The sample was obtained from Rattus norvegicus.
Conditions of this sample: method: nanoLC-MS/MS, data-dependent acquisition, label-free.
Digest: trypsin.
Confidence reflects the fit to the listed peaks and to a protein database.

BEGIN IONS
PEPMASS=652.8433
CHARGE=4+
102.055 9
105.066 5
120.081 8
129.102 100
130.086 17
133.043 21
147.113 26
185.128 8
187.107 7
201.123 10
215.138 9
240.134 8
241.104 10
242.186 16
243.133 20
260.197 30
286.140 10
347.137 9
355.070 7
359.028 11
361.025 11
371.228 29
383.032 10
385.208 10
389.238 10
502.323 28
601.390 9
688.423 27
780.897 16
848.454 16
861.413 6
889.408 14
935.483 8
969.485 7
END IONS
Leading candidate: IKEVTTPYVRDEELSC[Carbamidomethyl]SVLELK - favoured, 75%; IKDLTTPYVRDEELSC[Carbamidomethyl]SVLELK - outside chance, 25%
The evidence is split between these peptides.
Neutral mass: 2607.344 Da
Assigned peaks (first sequence):
147.113 → y1
260.197 → y2
389.238 → y3
502.323 → y4
601.390 → y5
688.423 → y6
848.454 → y7
935.483 → y8
242.186 → b2
371.228 → b3
780.897 → b13++
129.102 → y1-H2O
130.086 → y1-NH3
187.107 → SV internal
201.123 → VT internal
215.138 → EL-CO internal
243.133 → EL internal
347.137 → C[Carbamidomethyl]SV internal
102.055 → imm E
133.043 → imm C(cam)